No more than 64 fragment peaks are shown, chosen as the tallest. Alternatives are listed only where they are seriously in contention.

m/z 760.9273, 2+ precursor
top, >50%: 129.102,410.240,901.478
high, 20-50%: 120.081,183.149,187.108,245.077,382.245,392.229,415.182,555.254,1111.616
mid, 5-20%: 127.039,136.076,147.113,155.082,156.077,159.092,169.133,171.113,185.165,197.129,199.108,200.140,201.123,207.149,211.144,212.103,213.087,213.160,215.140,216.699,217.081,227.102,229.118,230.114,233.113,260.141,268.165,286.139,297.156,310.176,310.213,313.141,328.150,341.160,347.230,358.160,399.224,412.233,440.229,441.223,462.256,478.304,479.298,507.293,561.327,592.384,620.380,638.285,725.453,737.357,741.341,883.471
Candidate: (pyro)-QGKLPIPGWVDTVK (prob. 0.99)
Formula: C72H113N17O19; Precursor error: +0.1 ppm; Backbone bonds with an ion: 8 of 13; Precursor neutral mass: 1519.840 Da; Stretches of unproven order: Q1-K3, P7-W9, T12-V13
Labelled peaks:
m/z 147.113: y1+
m/z 347.230: y3+
m/z 462.256: y4+
m/z 561.327: y5+
m/z 901.478: y8+
m/z 1111.616: y10+
m/z 297.156: b3+
m/z 410.240: b4+
m/z 507.293: b5+
m/z 620.380: b6+
m/z 129.102: y1-H2O+
m/z 883.471: y8-H2O+
m/z 392.229: b4-H2O+
m/z 382.245: a4+
m/z 479.298: a5+
m/z 592.384: a6+
m/z 268.165: internal IPG
m/z 341.160: internal PGW
m/z 440.229: internal PGWV
m/z 555.254: internal PGWVD
m/z 159.092: immonium W

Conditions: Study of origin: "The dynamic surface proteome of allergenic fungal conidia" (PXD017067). Enzyme used for proteolysis: trypsin. These spectra were measured on Q Exactive.